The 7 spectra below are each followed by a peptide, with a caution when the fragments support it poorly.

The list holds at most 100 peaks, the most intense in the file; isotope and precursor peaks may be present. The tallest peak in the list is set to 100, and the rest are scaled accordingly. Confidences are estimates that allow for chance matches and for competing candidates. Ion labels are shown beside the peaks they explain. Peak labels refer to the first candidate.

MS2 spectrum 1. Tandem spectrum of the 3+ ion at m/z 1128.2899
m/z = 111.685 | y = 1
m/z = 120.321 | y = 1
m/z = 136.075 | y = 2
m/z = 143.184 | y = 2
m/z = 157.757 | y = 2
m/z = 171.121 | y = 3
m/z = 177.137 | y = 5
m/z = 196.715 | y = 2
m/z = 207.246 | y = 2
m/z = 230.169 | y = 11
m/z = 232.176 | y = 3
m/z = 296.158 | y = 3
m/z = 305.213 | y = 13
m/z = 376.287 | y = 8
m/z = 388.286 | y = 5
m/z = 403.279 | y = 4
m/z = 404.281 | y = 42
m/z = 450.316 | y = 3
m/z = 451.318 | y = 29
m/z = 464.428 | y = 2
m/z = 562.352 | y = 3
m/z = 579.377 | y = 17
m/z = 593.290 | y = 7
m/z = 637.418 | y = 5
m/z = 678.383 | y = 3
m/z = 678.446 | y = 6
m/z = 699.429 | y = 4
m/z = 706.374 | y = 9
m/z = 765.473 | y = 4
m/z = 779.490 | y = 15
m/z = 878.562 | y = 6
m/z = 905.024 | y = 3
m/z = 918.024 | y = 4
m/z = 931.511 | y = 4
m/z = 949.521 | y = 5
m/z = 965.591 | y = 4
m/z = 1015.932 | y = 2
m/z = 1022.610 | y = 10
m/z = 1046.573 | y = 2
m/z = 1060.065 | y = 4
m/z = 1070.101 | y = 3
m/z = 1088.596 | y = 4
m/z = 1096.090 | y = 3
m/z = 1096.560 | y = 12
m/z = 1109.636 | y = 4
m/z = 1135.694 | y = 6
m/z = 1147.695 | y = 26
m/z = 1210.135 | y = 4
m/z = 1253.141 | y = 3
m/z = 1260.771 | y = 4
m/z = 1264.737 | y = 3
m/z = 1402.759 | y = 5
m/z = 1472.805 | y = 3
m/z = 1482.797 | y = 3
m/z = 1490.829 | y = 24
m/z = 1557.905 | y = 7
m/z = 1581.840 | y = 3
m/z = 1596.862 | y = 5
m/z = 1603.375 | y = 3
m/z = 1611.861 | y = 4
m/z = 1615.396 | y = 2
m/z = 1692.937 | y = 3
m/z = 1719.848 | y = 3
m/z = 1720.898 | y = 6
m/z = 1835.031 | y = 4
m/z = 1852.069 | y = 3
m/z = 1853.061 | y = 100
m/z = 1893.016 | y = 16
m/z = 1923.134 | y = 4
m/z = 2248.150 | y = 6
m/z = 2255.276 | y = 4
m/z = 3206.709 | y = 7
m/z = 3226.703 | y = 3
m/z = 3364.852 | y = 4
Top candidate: unidentified
Observed mass: 3381.848 Da

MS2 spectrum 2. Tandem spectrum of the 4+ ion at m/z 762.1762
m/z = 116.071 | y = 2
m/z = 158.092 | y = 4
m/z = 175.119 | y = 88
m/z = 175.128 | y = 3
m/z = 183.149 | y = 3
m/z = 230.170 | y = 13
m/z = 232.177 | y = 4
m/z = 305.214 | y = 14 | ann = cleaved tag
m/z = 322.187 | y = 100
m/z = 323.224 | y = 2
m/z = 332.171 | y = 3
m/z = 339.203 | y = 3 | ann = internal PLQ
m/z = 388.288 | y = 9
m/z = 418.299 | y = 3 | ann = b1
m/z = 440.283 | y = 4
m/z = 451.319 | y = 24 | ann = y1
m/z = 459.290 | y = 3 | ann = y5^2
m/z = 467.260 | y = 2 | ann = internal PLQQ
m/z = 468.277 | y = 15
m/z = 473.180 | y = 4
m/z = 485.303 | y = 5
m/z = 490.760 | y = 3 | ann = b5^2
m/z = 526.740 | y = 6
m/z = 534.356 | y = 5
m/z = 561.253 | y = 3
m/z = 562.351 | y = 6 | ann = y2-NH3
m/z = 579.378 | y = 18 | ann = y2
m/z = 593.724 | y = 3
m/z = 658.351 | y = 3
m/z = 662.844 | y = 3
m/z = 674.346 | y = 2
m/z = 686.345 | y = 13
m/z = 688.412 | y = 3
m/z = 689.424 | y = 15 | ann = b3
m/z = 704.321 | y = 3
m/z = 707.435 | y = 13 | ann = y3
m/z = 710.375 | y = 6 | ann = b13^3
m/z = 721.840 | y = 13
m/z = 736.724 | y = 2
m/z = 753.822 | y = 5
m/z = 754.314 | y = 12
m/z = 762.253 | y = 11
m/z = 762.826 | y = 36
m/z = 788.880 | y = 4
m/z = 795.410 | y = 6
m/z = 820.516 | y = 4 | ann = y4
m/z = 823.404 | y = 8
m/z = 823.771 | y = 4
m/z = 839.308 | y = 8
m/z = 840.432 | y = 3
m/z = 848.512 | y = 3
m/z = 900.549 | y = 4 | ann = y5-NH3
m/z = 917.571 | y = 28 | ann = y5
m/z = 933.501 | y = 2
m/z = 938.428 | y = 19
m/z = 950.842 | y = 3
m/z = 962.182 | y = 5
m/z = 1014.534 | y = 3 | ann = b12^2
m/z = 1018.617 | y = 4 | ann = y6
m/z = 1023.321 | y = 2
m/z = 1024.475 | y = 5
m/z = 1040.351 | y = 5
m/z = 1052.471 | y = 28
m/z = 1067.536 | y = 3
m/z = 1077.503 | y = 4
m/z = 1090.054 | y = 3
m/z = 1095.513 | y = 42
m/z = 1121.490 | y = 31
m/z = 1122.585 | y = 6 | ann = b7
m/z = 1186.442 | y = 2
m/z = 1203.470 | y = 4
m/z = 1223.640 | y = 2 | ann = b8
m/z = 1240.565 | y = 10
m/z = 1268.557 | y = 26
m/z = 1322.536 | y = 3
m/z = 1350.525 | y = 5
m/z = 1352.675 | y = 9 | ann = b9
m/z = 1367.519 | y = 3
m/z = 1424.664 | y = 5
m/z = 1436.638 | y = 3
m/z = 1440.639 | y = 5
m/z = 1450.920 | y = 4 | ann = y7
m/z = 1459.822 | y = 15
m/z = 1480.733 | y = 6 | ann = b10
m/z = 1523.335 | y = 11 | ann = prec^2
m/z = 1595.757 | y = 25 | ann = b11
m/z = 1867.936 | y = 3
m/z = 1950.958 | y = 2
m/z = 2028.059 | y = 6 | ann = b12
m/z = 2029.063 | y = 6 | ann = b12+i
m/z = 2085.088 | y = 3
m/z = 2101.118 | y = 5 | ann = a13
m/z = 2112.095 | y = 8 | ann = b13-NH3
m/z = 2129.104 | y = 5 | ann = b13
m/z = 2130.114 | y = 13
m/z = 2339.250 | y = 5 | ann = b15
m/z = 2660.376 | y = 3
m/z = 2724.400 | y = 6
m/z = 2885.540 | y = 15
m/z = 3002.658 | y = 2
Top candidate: [TMTpro]-IRDQM[Dioxidation]AATEQDK[TMTpro]TPLQQK[TMTpro], 90%
Intensity explained: 26%; Protein match: Sarcoplasmic/endoplasmic reticulum calcium ATPase 1 (Atp2a1, Q8R429); Observed mass: 3044.676 Da

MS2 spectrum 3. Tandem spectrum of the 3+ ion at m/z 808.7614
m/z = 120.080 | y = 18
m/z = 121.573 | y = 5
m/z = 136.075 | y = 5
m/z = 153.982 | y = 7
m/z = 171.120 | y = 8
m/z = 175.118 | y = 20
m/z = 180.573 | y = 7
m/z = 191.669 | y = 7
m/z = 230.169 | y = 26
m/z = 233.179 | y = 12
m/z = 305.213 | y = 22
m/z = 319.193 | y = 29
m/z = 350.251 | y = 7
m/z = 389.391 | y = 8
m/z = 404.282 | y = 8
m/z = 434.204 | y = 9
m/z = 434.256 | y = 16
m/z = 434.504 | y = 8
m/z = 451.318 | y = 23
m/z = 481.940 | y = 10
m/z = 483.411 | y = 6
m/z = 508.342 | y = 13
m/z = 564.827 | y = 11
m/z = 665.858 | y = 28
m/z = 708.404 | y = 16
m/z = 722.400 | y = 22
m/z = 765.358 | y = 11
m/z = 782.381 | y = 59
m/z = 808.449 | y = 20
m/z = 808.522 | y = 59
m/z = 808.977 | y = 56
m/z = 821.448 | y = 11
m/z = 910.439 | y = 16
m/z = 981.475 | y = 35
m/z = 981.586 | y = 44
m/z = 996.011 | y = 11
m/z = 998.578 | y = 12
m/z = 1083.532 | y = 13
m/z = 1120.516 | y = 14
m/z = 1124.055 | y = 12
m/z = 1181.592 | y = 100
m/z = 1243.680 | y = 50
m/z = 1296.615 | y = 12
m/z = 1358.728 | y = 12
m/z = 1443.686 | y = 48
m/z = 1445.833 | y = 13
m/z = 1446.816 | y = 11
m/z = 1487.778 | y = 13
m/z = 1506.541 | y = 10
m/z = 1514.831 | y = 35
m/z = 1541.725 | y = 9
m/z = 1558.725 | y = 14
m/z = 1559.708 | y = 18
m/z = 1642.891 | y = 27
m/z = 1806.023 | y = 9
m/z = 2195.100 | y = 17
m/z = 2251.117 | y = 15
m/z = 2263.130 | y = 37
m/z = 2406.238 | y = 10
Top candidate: no reliable match
Observed mass: 2423.262 Da

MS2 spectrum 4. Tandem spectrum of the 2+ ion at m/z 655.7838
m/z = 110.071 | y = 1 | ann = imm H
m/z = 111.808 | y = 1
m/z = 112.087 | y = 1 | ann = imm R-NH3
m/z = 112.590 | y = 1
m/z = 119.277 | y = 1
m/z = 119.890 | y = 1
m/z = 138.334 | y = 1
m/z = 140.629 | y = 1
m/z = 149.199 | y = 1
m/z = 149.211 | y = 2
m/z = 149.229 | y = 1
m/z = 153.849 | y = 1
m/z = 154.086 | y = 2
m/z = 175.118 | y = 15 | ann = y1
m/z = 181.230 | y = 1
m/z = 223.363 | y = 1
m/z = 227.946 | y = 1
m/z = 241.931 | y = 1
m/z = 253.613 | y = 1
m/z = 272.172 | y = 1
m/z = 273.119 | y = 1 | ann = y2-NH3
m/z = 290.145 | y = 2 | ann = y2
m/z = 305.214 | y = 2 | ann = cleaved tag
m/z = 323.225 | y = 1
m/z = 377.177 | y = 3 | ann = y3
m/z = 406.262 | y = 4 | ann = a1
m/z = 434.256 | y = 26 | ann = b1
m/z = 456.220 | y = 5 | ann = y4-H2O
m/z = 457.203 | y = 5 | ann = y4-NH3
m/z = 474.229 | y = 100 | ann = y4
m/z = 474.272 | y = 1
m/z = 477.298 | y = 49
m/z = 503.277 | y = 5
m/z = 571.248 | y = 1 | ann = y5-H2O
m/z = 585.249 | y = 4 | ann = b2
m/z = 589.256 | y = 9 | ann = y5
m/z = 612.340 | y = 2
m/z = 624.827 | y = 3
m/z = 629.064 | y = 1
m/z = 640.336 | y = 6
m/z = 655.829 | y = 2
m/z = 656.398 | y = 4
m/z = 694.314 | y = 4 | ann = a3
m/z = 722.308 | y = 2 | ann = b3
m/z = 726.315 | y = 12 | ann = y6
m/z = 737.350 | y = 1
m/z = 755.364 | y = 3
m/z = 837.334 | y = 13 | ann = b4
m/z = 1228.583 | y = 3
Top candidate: [+304.2071]-EC[+47.9847]HDPSDR, 40%
Observed mass: 1309.553 Da

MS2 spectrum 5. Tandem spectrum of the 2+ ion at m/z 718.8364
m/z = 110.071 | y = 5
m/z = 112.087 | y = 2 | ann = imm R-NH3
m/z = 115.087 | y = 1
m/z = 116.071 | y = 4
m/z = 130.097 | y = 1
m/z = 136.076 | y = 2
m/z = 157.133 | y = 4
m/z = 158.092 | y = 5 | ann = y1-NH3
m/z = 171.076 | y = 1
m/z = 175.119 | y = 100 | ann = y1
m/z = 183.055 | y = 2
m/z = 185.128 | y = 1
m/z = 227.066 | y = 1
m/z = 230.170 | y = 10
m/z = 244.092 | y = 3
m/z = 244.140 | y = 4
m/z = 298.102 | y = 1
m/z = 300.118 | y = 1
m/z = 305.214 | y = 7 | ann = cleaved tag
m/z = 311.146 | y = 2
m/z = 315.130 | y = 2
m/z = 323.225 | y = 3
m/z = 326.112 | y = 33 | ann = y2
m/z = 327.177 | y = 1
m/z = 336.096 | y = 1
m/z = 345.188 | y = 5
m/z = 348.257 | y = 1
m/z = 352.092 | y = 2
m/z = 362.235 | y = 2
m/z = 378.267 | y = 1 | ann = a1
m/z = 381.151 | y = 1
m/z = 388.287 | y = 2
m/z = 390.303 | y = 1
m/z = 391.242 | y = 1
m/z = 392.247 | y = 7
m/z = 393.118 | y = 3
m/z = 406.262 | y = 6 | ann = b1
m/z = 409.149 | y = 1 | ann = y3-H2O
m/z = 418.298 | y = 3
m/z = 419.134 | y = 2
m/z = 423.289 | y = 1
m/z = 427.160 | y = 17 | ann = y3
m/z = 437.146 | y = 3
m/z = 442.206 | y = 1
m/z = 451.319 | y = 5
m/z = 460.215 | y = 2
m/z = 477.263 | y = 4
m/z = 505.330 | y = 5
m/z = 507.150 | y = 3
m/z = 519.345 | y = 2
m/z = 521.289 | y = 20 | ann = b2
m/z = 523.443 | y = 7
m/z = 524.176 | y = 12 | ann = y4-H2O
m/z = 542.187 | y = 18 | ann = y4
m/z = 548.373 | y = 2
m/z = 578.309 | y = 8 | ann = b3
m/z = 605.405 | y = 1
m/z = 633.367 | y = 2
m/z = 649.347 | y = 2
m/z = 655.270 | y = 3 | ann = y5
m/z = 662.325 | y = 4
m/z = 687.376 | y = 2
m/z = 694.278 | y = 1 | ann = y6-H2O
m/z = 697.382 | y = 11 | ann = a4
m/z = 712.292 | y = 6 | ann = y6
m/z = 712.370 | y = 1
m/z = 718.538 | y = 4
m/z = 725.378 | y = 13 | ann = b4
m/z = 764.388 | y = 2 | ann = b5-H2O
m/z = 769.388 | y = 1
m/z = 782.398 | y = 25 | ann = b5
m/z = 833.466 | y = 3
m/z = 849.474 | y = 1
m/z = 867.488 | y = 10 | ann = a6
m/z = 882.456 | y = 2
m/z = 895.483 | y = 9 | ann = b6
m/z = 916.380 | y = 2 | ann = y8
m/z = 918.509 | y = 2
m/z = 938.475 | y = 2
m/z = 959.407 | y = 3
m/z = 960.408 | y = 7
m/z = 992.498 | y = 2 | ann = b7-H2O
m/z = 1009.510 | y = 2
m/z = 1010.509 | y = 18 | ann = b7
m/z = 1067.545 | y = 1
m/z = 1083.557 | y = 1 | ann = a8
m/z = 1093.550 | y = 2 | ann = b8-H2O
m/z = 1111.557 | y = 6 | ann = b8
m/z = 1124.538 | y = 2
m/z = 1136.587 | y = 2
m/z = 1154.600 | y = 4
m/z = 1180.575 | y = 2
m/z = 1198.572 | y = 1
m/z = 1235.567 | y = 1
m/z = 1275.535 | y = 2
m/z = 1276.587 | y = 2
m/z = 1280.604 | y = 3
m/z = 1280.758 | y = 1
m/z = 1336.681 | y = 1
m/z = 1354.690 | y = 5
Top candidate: [+304.2071]-TDGFGIDTC[+47.9847]R, 40%
Observed mass: 1435.658 Da

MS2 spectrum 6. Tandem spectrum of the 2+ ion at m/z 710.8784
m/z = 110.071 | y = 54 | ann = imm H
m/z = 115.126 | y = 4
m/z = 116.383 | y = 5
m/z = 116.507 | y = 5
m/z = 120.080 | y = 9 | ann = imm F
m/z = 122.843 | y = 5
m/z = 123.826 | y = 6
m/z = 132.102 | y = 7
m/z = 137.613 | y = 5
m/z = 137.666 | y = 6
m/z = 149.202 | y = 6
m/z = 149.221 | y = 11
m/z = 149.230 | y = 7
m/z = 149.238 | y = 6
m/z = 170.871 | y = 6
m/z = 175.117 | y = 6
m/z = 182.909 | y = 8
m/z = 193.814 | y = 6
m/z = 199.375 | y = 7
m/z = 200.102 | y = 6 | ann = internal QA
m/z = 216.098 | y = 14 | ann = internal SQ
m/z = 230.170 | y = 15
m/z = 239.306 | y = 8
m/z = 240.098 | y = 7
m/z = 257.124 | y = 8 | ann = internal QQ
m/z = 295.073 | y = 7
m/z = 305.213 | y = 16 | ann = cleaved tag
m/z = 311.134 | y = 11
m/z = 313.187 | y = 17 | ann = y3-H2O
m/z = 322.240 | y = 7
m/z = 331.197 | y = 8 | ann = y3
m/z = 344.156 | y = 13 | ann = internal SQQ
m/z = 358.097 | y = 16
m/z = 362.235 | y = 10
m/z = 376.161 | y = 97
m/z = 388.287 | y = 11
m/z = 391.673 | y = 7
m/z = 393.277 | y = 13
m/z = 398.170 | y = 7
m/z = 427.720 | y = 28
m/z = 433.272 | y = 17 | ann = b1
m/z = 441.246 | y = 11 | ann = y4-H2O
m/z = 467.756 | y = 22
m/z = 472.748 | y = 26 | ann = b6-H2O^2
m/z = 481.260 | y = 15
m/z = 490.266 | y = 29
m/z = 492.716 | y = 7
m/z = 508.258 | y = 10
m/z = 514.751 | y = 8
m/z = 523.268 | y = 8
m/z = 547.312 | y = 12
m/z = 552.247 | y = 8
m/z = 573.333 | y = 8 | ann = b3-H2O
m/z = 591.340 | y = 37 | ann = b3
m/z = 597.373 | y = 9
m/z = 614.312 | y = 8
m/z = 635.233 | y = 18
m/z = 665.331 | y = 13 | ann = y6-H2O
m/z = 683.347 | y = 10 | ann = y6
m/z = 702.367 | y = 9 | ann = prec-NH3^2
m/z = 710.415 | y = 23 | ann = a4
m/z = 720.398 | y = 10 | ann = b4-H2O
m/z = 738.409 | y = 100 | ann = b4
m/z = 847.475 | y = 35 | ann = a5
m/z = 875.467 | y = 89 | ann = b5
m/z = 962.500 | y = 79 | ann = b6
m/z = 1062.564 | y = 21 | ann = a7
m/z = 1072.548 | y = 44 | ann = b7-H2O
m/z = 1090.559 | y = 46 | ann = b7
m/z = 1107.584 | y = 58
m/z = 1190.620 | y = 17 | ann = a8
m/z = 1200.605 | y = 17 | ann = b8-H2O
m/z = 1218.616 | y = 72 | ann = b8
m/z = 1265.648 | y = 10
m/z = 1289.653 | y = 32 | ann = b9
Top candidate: [TMTpro]-QGTFHSQQAL, 99%
Intensity explained: 60%; Protein match: Succinate--CoA ligase [ADP/GDP-forming] subunit alpha, mitochondrial (Suclg1, Q9WUM5); Observed mass: 1419.742 Da

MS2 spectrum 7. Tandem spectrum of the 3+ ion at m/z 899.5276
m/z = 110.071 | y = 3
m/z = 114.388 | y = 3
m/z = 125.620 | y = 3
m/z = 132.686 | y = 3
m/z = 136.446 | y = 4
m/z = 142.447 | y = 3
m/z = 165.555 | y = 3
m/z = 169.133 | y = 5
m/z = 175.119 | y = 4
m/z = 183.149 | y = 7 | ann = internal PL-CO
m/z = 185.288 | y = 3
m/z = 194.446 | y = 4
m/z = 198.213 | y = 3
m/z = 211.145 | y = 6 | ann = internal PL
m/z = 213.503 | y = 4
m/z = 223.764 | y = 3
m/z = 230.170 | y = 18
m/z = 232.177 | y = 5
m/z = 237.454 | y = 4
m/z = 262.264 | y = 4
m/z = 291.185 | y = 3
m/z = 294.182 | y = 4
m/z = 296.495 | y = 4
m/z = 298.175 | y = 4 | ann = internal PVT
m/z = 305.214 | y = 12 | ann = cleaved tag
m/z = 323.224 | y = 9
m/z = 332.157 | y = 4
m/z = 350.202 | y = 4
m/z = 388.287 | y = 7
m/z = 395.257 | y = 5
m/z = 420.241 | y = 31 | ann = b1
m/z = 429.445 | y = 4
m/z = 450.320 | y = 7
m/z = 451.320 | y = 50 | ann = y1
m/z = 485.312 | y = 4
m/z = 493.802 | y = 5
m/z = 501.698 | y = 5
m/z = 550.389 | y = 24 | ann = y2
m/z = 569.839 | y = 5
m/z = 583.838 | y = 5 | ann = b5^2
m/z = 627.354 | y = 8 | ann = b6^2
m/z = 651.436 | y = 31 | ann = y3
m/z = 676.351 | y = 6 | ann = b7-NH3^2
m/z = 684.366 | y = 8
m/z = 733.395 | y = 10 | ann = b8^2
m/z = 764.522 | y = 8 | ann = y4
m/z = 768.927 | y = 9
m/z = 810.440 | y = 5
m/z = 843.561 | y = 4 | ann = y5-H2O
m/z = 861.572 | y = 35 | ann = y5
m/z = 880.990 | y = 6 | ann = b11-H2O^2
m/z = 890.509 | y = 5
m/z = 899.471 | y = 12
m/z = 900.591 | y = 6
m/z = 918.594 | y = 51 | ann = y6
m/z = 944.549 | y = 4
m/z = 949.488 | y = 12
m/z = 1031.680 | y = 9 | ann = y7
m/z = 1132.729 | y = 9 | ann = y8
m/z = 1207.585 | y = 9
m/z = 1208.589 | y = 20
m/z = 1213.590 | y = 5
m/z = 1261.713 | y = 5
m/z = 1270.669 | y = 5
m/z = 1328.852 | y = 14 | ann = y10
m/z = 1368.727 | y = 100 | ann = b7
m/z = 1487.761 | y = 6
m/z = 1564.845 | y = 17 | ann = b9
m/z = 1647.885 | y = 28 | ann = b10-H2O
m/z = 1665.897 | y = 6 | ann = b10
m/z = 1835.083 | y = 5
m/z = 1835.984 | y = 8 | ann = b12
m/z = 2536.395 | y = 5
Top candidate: [TMTpro]-N[Deamidated]EK[TMTpro]GQSDPVTIGPLTVK[TMTpro], 99%
Intensity explained: 64%; Protein match: Titin (Ttn, A2ASS6); Observed mass: 2695.561 Da

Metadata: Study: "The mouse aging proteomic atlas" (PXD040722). Organism: Mus musculus. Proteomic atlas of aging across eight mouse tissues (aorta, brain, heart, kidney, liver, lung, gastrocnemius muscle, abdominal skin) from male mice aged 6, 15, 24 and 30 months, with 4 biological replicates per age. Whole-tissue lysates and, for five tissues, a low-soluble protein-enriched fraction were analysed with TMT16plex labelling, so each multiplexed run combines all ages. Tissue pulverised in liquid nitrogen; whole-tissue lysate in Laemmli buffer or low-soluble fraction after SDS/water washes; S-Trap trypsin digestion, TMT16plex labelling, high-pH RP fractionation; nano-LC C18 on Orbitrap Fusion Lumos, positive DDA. Proteolysis: trypsin. These spectra were measured on Orbitrap Fusion Lumos.